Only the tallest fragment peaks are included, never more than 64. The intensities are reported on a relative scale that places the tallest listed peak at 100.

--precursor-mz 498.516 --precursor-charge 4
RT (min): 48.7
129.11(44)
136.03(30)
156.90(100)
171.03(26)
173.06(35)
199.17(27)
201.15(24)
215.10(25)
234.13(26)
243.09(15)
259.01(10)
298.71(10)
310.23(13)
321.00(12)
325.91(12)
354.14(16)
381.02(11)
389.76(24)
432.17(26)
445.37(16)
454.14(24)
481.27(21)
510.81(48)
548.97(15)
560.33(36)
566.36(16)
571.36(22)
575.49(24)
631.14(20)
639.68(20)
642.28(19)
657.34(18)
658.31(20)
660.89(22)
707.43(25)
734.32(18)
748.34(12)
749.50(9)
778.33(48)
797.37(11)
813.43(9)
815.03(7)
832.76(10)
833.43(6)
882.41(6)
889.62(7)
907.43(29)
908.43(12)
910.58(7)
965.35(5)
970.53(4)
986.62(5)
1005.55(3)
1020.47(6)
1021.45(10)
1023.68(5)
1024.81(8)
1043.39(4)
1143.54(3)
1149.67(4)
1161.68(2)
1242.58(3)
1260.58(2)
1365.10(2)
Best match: VVKDLSAEELEAFQKER, near certain, 99%
Modified residues: none
Elemental formula: C87H143N23O30
Calculated mass: 1990.0371 Da
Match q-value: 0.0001
Taxon: Mus musculus
Order not fixed by the main ion series: D4-S6, K15-R17
Fragment assignments:
432.17: y3+
560.33: y4+
707.43: y5+
354.14: y5++
778.33: y6+
389.76: y6++
907.43: y7+
454.14: y7++
1020.47: y8+
510.81: y8++
1149.67: y9+
575.49: y9++
639.68: y10++
832.76: y14++
199.17: b2+
642.28: b6+
156.90: y1-H2O+
889.62: y7-H2O+
566.36: y9-H2O++
1260.58: y10-H2O+
310.23: b3-NH3+
171.03: a2+
908.43: y7+ 13C

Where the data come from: The sample was sourced from Mus musculus. Sample details: strain: Swiss; material: brain synaptic membrane fraction; time: postnatal day 15. Enzyme used for proteolysis: trypsin. The spectra come from Orbitrap Fusion, and fragmentation was by HCD. Expect fragment mass errors of up to 0.5 m/z.